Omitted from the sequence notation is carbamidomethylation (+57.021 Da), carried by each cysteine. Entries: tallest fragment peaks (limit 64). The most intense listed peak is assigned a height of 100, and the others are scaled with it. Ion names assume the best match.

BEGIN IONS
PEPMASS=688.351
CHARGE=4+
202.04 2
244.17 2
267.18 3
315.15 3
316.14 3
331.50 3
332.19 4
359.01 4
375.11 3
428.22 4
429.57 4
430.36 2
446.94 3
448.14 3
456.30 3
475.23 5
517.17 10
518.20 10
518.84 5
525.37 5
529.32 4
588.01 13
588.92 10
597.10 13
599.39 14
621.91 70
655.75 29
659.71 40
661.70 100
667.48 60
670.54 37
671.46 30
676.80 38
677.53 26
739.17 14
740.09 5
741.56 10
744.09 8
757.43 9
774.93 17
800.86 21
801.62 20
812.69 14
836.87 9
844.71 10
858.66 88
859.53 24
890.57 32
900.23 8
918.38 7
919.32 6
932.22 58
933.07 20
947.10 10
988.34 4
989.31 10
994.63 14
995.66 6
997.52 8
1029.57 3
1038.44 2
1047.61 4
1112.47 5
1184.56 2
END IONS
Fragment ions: y2 +PK 244.17, y3 +A 315.15, y5 +VD 529.32, y7 +VE 757.43, y8 +T 858.66, b14(2+) 774.93, b14(3+) 517.17, b17(2+) +SSG 890.57, b18(2+) +L 947.10, y12-H2O 1184.56, b21(3+) or y22-H2O(3+) 741.56, y8 M+1 859.53
Top candidate: N(deam)HEEEVKGLQAQIASSGLTVEVDAPK
Est. probability: 30%
Other possibilities: NHEEEVKGLQ(deam)AQIASSGLTVEVDAPK [25%]; NHEEEVKGLQAQ(deam)IASSGLTVEVDAPK [25%]; other [20%]
The peaks do not settle the modification site.
Source protein: Keratin, type I cytoskeletal 18 (KRT18, P05783); Location: 216-241; Measured neutral mass: 2749.375 Da

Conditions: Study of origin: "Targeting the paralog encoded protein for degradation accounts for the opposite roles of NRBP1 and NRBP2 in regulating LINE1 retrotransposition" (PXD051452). The sample derives from Homo sapiens. The peptides result from digestion with trypsin. Low-resolution MS/MS; allow 0.5 m/z on fragment masses.